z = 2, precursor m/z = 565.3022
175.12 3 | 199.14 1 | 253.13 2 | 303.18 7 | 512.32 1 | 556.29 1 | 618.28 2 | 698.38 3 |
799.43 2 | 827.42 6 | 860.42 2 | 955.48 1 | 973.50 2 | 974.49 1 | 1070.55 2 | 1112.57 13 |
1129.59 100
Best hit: RLLEGEEQR, probability 99%
Monoisotopic mass: 1128.5887 Da
Mass error: +1.0 ppm
Residues whose order the peaks leave open: L3-E4, G5-E6
Ions assigned: 175.12: y1 | 303.18: y2 | 512.32: b4 | 556.29: p-H2O++ | 618.28: y5 | 698.38: b6 | 799.43: a7 | 827.42: b7 | 860.42: y7 | 955.48: b8 | 973.50: y8 | 1129.59: p

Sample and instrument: Deep-scale proteomes of cell line models used in SARS-CoV-2 research (Calu-3, Caco-2, ACE2-transfected A549, Vero E6) and proteome changes upon viral infection of Vero E6 cells, reanalysed here. The protease here was trypsin. Acquisition was done on Orbitrap Fusion Lumos.